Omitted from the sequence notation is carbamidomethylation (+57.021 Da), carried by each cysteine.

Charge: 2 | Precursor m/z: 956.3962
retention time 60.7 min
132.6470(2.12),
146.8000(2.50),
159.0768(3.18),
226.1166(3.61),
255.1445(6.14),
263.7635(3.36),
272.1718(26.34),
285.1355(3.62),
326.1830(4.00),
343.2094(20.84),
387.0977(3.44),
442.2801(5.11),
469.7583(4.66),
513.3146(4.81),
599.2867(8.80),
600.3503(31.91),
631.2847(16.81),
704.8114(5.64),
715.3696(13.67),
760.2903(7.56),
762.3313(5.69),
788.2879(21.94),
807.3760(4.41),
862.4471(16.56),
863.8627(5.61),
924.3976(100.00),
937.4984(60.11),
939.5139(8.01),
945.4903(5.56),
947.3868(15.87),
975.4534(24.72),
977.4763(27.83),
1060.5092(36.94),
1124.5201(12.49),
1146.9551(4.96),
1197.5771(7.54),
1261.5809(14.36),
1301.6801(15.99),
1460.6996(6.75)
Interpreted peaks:
* 159.08 = a2
* 255.14 = y2-NH3
* 272.17 = y2
* 285.14 = FH internal
* 326.18 = y3-NH3
* 343.21 = y3
* 442.28 = y4
* 513.31 = y5
* 599.29 = y11-CH4SO^2
* 600.35 = y6
* 631.28 = y11^2
* 704.81 = y12^2
* 715.37 = y7
* 760.29 = a7
* 762.33 = y13^2
* 788.29 = b7
* 862.45 = y8
* 924.40 = precursor-CH4SO^2
* 947.39 = precursor-H2O^2
* 977.48 = y9
* 1060.51 = y10-CH4SO
* 1124.52 = y10
* 1261.58 = y11
Peptide candidates: {"GESDDFHM(+15.99)DFDSAVAPR": "high, 99%"}
PTMs: oxidation on M8 | Formula: C80H114N22O31S | Theoretical neutral mass: 1910.7741 Da | Protein match: DNA topoisomerase 2-alpha (TOP2A, P11388) | Residues: 1493-1509 | Order not fixed by the main ion series: G1-D4, P16-R17

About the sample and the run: Sample species: Homo sapiens. Conditions of this sample: treatment: SP1 motif DNA; method: label-free; reduction/alkylation: TCEP and MMTS. Proteolysis was carried out with trypsin. Method used for fragmentation: HCD.